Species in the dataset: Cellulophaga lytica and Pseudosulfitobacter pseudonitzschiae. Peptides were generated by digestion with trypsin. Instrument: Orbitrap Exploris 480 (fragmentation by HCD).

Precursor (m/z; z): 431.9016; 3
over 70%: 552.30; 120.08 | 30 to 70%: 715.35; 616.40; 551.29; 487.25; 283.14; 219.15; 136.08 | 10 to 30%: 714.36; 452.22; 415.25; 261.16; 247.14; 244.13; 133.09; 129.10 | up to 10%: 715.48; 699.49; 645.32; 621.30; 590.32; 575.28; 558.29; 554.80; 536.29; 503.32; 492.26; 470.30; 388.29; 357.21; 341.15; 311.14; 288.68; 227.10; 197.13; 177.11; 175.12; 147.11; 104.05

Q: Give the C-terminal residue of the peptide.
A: Lysine (K).

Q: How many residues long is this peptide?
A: It has 11 residues.

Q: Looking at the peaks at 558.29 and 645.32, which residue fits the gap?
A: Subtraction gives 87.03, which matches the residue mass of serine (S) (87.03).

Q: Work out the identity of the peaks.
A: [(147.11, "y1+ +K"), (261.16, "y2+ +N"), (487.25, "y4+ +PE"), (244.13, "y4++"), (558.29, "y5+ +A"), (645.32, "y6+ +S"), (536.29, "b4+"), (129.10, "y1-H2O+"), (341.15, "PEN internal"), (104.05, "imm. M"), (136.08, "imm. Y")]

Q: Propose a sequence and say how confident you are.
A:
* MKLYLSAPENK, very strong, 99%

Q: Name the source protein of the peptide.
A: 3-phosphoshikimate 1-carboxyvinyltransferase (aroA, F0RDQ4, Cellulophaga lytica), residues 1 to 11.

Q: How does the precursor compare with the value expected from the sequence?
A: Since the calculated m/z is 431.9006, the error works out to +2.4 ppm.

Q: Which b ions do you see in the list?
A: b4.